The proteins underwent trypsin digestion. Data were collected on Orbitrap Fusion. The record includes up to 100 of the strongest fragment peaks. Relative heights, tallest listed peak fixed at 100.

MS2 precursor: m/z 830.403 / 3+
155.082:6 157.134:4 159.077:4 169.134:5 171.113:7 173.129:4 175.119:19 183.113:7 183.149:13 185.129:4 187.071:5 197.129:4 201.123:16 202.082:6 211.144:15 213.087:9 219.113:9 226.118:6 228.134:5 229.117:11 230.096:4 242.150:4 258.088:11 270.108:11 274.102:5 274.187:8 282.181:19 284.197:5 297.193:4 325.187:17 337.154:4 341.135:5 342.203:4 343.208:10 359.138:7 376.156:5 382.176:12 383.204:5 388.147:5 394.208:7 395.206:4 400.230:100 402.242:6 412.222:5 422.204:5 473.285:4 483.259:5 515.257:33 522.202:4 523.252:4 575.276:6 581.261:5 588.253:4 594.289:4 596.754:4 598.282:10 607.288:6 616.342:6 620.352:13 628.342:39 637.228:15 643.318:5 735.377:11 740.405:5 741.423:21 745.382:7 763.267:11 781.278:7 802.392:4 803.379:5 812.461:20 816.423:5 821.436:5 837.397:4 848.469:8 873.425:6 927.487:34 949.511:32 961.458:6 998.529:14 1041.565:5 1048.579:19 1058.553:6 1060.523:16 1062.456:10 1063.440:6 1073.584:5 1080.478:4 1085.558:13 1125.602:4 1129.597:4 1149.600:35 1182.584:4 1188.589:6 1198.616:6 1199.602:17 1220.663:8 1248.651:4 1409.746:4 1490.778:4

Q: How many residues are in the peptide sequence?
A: Length: 24 residues.

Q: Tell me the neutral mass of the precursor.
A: Take the m/z, subtract 1.00728, multiply what remains by 3, and you get 2488.187 Da.

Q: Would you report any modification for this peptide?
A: Yes, the peptide is modified: carbamidomethylation on C5.

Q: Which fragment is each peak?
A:
  175.119 y1 +R
  343.208 y3 +PA
  400.230 y4 +G
  515.257 y5 +D
  628.342 y6 +L
  741.423 y7 +L
  812.461 y8 +A
  927.487 y9 +D
  998.529 y10 +A
  1085.558 y11 +S
  1199.602 y12 +N
  1409.746 y14 +PL
  201.123 b2 +LS
  383.204 y4-NH3
  1182.584 y12-NH3
  183.113 b2-H2O
  282.181 b3-H2O
  803.379 b7-H2O
  1062.456 b10-H2O
  173.129 a2
  155.082 int(GP)
  157.134 int(AL-CO)
  159.077 int(SA)
  169.134 int(VP-CO)
  183.149 int(PL-CO)
  185.129 int(AL)
  187.071 int(AD)
  197.129 int(VP)
  202.082 int(NS)
  211.144 int(PL)
  226.118 int(GPA)
  228.134 int(LN)
  270.108 int(DGP)
  274.102 int(SAD)
  325.187 int(PLN)
  359.138 int(PC[Carbamidomethyl]T)
  388.147 int(NSAD)
  412.222 int(SPLN)
  483.259 int(PLNSA)
  522.202 int(PC[Carbamidomethyl]TY)
  598.282 int(PLNSAD)
  637.228 int(PC[Carbamidomethyl]TYD)

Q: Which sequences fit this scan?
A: LSVPC[Carbamidomethyl]TYDGSPLNSADALLDGPAR, confident, 99%
Likely interfering peptide: EVIAAEAPRPLPVVEVAEGAVDVR (3+), giving b2 229.117, y2 274.187, b3 342.203, y6 616.342, y7 745.382, y8 816.423